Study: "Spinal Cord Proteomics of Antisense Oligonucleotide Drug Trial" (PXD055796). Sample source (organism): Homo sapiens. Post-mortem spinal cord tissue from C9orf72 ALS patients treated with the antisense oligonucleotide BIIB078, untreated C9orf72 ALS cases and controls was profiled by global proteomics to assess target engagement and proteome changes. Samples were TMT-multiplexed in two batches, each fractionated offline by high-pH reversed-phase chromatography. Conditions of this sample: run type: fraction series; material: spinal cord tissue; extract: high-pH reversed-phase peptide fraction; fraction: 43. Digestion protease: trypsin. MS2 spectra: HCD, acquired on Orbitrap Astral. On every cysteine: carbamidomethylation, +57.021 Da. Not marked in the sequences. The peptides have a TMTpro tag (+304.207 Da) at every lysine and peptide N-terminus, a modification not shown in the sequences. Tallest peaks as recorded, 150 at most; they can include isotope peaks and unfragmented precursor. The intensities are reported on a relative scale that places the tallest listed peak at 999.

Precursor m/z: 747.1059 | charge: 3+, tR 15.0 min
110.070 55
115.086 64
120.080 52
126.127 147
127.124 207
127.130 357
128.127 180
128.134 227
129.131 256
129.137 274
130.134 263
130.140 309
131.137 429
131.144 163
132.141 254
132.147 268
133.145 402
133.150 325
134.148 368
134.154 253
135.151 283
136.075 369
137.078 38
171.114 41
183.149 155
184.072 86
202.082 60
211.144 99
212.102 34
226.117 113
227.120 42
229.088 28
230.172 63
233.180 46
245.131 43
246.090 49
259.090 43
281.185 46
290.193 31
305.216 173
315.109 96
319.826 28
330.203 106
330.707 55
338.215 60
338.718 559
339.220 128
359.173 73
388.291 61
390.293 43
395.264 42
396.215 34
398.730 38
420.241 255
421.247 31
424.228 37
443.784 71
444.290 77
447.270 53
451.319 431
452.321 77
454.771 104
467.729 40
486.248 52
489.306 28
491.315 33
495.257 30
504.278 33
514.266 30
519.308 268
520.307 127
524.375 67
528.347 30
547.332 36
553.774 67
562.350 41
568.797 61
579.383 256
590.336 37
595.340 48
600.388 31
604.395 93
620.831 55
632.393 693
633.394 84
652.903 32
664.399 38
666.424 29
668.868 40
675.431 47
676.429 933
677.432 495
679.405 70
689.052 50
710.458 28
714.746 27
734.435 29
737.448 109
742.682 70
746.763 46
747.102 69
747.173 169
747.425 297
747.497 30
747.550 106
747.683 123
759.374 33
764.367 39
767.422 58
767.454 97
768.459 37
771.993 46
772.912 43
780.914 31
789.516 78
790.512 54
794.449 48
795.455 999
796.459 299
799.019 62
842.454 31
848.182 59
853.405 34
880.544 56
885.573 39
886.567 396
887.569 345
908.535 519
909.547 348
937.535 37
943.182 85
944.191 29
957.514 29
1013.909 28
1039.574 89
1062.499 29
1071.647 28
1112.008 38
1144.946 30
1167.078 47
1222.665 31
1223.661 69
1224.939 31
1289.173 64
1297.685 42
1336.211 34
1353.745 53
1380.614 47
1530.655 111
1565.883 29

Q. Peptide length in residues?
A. Number of residues: 14.

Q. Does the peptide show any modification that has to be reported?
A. The answer is no.

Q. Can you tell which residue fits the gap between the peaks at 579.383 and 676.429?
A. The match is proline (P): gap 97.046, residue mass 97.053.

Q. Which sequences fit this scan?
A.
  DVLYLMNSIPLPQK 0.99

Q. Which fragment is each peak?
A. b(4) at 795.455, y(3) at 676.429, b(3) at 632.393, y(3)^2 at 338.718, b(5) at 908.535, y(3)+i at 677.432, y(1) at 451.319, tag reporter at 131.137, tag reporter at 133.145, y(5) at 886.567, immonium Y at 136.075, tag reporter at 134.148, tag reporter at 127.130, y(5)+i at 887.569, tag reporter at 133.150, tag reporter at 130.140, b(4)+i at 796.459, tag reporter at 135.151, tag reporter at 129.137, tag reporter at 132.147, b(2) at 519.308, tag reporter at 130.134, tag reporter at 129.131, y(2) at 579.383, b(1) at 420.241, tag reporter at 132.141, tag reporter at 134.154, tag reporter at 128.134, tag reporter at 127.124, tag reporter at 128.127, tag ion at 305.216, tag reporter at 131.144, int IP-CO at 183.149, tag reporter at 126.127, y(3)^2+i at 339.220, b(2)+i at 520.307, int PQ at 226.117, y(3)-NH3^2 at 330.203, int IP at 211.144, a(3) at 604.395, b(6) at 1039.574, int NS-H2O at 184.072, b(3)+i at 633.394, y(4) at 789.516, y(5)^2+i at 444.290, y(1)+i at 452.321, int LMN at 359.173, y(5)^2 at 443.784, precursor^3 at 747.102, int NS at 202.082, a(5) at 880.544, y(3)-NH3^2+i at 330.707, y(4)+i at 790.512, b(9) at 1353.745, int MN at 246.090, int LM at 245.131, int PQ+i at 227.120, y(4)^2 at 395.264, y(2)-NH3 at 562.350, immonium Y+i at 137.078, a(2) at 491.315, b(1)+i at 421.247, y(2)^2 at 290.193, int VLYL at 489.306

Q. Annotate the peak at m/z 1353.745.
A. m/z 1353.745 is b(9): the first 9 residues (DVLYLMNSI), charge 1+.

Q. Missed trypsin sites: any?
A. No missed sites.